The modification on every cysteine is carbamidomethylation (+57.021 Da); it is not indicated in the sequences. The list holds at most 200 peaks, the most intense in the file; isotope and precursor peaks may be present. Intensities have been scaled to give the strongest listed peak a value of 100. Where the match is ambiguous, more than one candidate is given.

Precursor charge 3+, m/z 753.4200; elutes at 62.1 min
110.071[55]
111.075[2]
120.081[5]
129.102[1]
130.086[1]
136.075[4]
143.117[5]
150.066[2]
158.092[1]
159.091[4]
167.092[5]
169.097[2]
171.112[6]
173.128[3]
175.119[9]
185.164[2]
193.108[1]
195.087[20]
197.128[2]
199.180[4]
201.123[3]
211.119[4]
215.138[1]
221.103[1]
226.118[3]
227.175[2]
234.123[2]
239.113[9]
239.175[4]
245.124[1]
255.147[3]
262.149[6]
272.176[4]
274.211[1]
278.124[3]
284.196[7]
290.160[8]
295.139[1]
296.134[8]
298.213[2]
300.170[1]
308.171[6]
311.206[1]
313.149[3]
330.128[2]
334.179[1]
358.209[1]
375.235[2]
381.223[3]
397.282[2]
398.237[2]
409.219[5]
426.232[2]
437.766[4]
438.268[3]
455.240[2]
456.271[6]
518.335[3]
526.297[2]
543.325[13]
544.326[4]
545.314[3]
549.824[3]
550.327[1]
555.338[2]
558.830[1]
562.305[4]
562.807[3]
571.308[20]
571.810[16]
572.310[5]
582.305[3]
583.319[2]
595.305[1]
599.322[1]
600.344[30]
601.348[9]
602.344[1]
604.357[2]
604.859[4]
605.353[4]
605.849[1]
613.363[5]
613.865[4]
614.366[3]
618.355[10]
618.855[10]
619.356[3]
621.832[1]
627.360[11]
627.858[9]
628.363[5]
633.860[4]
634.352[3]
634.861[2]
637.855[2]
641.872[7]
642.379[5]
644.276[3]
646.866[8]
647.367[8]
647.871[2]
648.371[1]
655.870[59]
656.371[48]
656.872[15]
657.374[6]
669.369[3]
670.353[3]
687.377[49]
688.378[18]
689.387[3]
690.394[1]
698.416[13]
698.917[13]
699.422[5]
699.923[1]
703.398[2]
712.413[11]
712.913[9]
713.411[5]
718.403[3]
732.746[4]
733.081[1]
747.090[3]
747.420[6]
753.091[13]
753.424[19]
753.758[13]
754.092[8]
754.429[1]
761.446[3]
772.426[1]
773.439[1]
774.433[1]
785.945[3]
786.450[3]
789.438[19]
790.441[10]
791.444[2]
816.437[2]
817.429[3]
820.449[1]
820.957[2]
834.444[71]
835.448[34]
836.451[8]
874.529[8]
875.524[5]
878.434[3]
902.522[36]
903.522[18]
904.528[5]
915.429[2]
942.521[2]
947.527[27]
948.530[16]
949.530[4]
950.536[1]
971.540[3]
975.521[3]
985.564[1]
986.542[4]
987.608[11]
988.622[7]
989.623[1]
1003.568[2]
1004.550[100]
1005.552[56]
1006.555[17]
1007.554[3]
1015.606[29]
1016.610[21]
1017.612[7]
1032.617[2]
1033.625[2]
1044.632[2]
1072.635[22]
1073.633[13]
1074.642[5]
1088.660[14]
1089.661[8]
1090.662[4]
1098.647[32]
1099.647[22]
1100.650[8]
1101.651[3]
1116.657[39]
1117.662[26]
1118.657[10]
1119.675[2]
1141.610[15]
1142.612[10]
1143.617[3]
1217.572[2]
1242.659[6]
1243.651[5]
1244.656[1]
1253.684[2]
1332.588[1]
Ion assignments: [(110.071, "imm(H)"), (111.075, "imm(H) iso1"), (120.081, "imm(F)"), (136.075, "imm(Y)"), (143.117, "int. GI-CO"), (158.092, "y1-NH3"), (167.092, "int. HG-CO"), (169.097, "int. PA"), (171.112, "int. GI"), (173.128, "int. IS-CO"), (175.119, "y1"), (195.087, "int. HG"), (197.128, "int. LT-H2O"), (199.180, "int. IL-CO"), (201.123, "int. IS"), (211.119, "int. TH-CO"), (215.138, "int. LT"), (221.103, "int. TH-H2O"), (226.118, "int. GPA"), (227.175, "int. IL"), (239.113, "int. TH"), (245.124, "y2-NH3"), (262.149, "y2"), (278.124, "int. THG-H2O"), (296.134, "int. THG"), (298.213, "int. AIL"), (308.171, "int. HGI"), (313.149, "int. SGPA"), (358.209, "y3-NH3"), (375.235, "y3"), (409.219, "int. LTHG"), (455.240, "int. HGIF"), (526.297, "y5-NH3"), (543.325, "y5"), (544.326, "y5 iso1"), (562.305, "y11-H2O^2+"), (562.807, "y11-H2O^2+ iso1"), (571.308, "y11^2+"), (571.810, "y11^2+ iso1"), (572.310, "y11^2+ iso2"), (583.319, "y6-NH3"), (600.344, "y6"), (601.348, "y6 iso1"), (621.832, "y12^2+"), (669.369, "y7-H2O"), (670.353, "y7-NH3"), (687.377, "y7"), (688.378, "y7 iso1"), (689.387, "y7 iso2"), (690.394, "y7 iso3"), (747.420, "p-H2O^3+"), (816.437, "y8-H2O"), (834.444, "y8"), (835.448, "y8 iso1"), (836.451, "y8 iso2"), (947.527, "y9"), (948.530, "y9 iso1"), (949.530, "y9 iso2"), (950.536, "y9 iso3"), (986.542, "y10-H2O"), (1004.550, "y10"), (1005.552, "y10 iso1"), (1006.555, "y10 iso2"), (1007.554, "y10 iso3"), (1141.610, "y11"), (1142.612, "y11 iso1"), (1143.617, "y11 iso2"), (1242.659, "y12"), (1243.651, "y12 iso1"), (1244.656, "y12 iso2")]
Proposed peptide: AGATRVYAILTHGIFSGPAISR (confidence 0.99)
Modified residues: none
Chemical formula: C102H164N30O28
Precursor mass error: +2.2 ppm
Share of listed intensity explained: 46%
Precursor neutral mass: 2257.238 Da

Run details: Derived from Homo sapiens. Fragmentation technique: HCD.